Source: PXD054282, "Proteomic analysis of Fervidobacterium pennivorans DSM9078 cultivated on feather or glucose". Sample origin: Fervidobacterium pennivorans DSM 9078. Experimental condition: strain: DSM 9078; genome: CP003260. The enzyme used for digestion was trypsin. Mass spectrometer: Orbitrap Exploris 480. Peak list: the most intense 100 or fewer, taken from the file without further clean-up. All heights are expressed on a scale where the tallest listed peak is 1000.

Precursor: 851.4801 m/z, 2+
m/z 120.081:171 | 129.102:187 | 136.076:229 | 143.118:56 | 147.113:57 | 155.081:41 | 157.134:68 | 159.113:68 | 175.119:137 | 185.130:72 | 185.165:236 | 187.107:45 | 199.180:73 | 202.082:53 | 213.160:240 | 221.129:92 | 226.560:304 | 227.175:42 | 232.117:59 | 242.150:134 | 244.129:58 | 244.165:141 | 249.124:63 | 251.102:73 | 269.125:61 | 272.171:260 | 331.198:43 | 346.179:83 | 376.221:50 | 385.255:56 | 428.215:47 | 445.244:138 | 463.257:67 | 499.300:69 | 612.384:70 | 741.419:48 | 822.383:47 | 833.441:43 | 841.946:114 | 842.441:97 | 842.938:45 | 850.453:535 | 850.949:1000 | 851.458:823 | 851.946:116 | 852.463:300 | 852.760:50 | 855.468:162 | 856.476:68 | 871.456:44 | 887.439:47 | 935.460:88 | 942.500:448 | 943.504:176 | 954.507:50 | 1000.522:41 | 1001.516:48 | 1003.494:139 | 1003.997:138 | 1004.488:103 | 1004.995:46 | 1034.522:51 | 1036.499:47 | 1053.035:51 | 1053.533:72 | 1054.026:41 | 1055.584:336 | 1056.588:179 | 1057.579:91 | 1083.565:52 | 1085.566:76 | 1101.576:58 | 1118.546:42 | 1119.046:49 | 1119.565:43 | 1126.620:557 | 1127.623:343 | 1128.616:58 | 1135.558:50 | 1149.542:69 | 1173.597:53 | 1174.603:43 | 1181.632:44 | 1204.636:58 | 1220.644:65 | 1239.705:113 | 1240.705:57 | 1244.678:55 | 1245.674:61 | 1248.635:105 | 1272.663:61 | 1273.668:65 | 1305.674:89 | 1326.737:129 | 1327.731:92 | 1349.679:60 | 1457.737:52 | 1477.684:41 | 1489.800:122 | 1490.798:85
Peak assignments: 136.076 = Imm-Y, 157.134 = IA-CO internal, 175.119 = y1, 185.130 = IA internal, 185.165 = a2, 202.082 = SN internal, 213.160 = b2, 251.102 = YS internal, 272.171 = y2, 376.221 = b3, 385.255 = y3, 445.244 = b4-H2O, 463.257 = b4, 499.300 = y4, 612.384 = y5, 741.419 = y6, 855.468 = y7, 856.476 = y7 13C, 942.500 = y8, 943.504 = y8 13C, 1055.584 = y9, 1056.588 = y9 13C, 1126.620 = y10, 1127.623 = y10 13C, 1239.705 = y11, 1240.705 = y11 13C, 1326.737 = y12, 1327.731 = y12 13C, 1489.800 = y13, 1490.798 = y13 13C
Likeliest peptide: LVYSIALSNEINIPR
Estimated confidence: 0.60
Alternatives: LVYSIALSNEINLPR [0.35]
Mass alone cannot separate the I and L versions.
Precursor neutral mass: 1700.946 Da